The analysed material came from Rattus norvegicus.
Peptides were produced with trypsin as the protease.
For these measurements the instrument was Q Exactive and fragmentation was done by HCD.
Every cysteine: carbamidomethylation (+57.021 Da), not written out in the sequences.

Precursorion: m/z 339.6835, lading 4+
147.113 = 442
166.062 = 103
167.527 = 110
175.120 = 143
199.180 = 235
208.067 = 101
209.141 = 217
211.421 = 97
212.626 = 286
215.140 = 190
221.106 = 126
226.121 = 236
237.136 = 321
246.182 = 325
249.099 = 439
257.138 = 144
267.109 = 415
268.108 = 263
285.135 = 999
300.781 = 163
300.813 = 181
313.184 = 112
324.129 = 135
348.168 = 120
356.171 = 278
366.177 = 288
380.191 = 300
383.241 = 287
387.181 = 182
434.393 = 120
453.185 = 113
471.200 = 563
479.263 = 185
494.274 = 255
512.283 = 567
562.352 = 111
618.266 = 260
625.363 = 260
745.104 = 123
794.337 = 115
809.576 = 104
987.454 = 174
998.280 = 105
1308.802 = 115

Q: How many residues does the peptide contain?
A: Residue count: 11.

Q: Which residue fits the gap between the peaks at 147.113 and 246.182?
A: The gap amounts to 99.069; the matching residue is valine (V) at residue mass 99.068.

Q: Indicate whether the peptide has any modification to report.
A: No modifications to list.

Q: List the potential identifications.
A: FHADFLLEHVK
Match probability: 99%

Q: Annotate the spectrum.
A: y1 at 147.113; internal HV-CO at 209.141; internal HV at 237.136; y2 at 246.182; internal EH-H2O at 249.099; a2 at 257.138; internal EH at 267.109; b2 at 285.135; y5²⁺ at 313.184; internal HAD at 324.129; b3 at 356.171; b6²⁺ at 366.177; internal LEH at 380.191; y3 at 383.241; b4-H2O at 453.185; b4 at 471.200; internal LEHV at 479.263; y4-H2O at 494.274; y4 at 512.283; b5 at 618.266; y5 at 625.363

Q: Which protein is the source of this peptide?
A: Biphenyl hydrolase like (Bphl, F7FBS0), residues 250 to 260.

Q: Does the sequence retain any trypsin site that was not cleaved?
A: Zero.